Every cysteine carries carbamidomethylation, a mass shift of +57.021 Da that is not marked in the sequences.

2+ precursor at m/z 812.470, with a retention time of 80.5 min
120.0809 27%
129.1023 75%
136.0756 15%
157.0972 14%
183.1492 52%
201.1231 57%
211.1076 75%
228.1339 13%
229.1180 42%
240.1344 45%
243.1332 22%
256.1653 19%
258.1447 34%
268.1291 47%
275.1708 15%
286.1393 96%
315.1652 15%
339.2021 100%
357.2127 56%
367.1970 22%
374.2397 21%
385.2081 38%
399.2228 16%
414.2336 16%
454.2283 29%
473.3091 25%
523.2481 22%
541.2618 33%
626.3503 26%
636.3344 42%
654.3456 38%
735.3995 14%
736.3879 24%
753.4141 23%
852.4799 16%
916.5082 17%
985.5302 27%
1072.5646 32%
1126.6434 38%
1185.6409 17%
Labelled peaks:
  275.1708 y2
  374.2397 y3
  473.3091 y4
  916.5082 y8
  1126.6434 y10
  229.1180 b2
  286.1393 b3
  385.2081 b4
  129.1023 y1-H2O
  357.2127 y3-NH3
  211.1076 b2-H2O
  268.1291 b3-H2O
  367.1970 b4-H2O
  201.1231 a2
  258.1447 a3
  157.0972 internal VG
  228.1339 internal VQ
  243.1332 internal IE
  256.1653 internal VGV
  315.1652 internal NSL
  414.2336 internal NSLV
  454.2283 internal PIEN
  541.2618 internal PIENS
  654.3456 internal PIENSL
Match: EVGVIPIENSLVVQK 0.99
Monoisotopic mass: 1622.9243 Da
Backbone bonds with an ion: 8 of 14
Source protein: Glutamate synthase [NADH] (GLT1, Q12680)
Residues: 427-441
Protein's organism: Saccharomyces cerevisiae
Precursor neutral mass: 1622.925 Da
Specificity: one end was not made by the enzyme

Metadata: Origin (species): Saccharomyces cerevisiae. Baker's yeast strains (wild type, RPN4 deletion, and reduced-proteasome PRE1 promoter mutant) were exposed briefly to ethanol. The proteomes were compared to see how the ubiquitin-proteasome system and Rpn4 shape the ethanol stress response. Cells lysed by sonication in ProteaseMAX, reduced, alkylated, trypsin digested, desalted on Oasis HLB. Nano LC C18 (120 min gradient) on Q Exactive HF, DDA top 15. Conditions of this sample: medium: YPD. Proteins were subjected to digestion with trypsin. Instrument for these spectra: Q Exactive HF.